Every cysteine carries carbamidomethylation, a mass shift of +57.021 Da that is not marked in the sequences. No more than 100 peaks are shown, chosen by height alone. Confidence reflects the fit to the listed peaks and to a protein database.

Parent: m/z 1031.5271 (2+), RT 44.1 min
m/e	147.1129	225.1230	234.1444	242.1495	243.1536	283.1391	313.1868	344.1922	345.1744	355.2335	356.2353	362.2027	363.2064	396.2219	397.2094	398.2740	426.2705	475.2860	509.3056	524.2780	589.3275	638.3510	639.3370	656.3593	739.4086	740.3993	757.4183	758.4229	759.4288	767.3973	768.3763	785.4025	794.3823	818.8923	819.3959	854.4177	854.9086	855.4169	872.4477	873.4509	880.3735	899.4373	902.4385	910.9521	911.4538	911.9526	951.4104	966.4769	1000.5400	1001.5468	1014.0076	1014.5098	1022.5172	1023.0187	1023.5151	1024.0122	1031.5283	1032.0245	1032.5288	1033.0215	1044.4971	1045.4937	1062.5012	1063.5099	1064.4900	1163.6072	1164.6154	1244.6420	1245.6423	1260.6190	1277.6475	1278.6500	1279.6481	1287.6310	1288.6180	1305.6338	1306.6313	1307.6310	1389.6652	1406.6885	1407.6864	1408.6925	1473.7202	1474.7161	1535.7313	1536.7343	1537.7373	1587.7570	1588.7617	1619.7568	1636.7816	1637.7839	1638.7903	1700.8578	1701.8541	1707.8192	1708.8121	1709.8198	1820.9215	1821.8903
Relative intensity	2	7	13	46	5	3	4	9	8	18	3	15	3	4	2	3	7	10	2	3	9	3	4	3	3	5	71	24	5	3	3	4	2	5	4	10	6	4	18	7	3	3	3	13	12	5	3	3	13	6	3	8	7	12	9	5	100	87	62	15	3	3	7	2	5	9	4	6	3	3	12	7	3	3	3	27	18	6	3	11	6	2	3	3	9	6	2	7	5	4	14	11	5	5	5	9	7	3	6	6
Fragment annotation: y1 (147.1129); b2-NH3 (225.1230); y2 (234.1444); b2 (242.1495); b2 M+1 (243.1536); int. PAN (283.1391); int. QLA (313.1868); y3-H2O (344.1922); y3-NH3 (345.1744); b3 (355.2335); b3 M+1 (356.2353); y3 (362.2027); y3 M+1 (363.2064); int. PANI (396.2219); a4 (398.2740); b4 (426.2705); y4 (475.2860); b5-H2O (509.3056); int. PANIQ (524.2780); y5 (589.3275); b6-H2O (638.3510); b6 (656.3593); y7-H2O (739.4086); y7-NH3 (740.3993); y7 (757.4183); y7 M+1 (758.4229); y7 M+2 (759.4288); b7-H2O (767.3973); y13 2+ (768.3763); b7 (785.4025); b14 2+ (794.3823); y14 2+ (818.8923); y14 2+ M+1 (819.3959); y15 2+ (854.4177); y8 (872.4477); y8 M+1 (873.4509); b8 (899.4373); y16-NH3 2+ (902.4385); y16 2+ (910.9521); y16 2+ M+1 (911.4538); y16 2+ M+2 (911.9526); y17-NH3 2+ (966.4769); y9 (1000.5400); y9 M+1 (1001.5468); p-H2O 2+ (1022.5172); p-NH3 2+ (1023.0187); p-NH3 2+ M+1 (1023.5151); p-NH3 2+ M+2 (1024.0122); p 2+ (1031.5283); p 2+ M+1 (1032.0245); p 2+ M+2 (1032.5288); p 2+ M+3 (1033.0215); b9-H2O (1044.4971); b9-NH3 (1045.4937); b9 (1062.5012); b9 M+1 (1063.5099); y10 (1163.6072); y10 M+1 (1164.6154); y11-NH3 (1260.6190); y11 (1277.6475); y11 M+1 (1278.6500); y11 M+2 (1279.6481); b11-H2O (1287.6310); b11 (1305.6338); b11 M+1 (1306.6313); b11 M+2 (1307.6310); y12-NH3 (1389.6652); y12 (1406.6885); y12 M+1 (1407.6864); y12 M+2 (1408.6925); b13 (1473.7202); b13 M+1 (1474.7161); y13 (1535.7313); y13 M+1 (1536.7343); y13 M+2 (1537.7373); b14 (1587.7570); b14 M+1 (1588.7617); y14-NH3 (1619.7568); y14 (1636.7816); y14 M+1 (1637.7839); y14 M+2 (1638.7903); b15 (1700.8578); b15 M+1 (1701.8541); y15 (1707.8192); y15 M+1 (1708.8121); y15 M+2 (1709.8198)
Best candidate: LQLATEENYKDPANIQSK (confidence 99%)
Chemical formula: C89H144N24O32
Precursor error: +0.9 ppm
Explained intensity: 94%
Observed mass: 2061.040 Da

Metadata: Sampled organism(s): Nasonia vitripennis. Proteolysis: trypsin. Run on Q Exactive HF.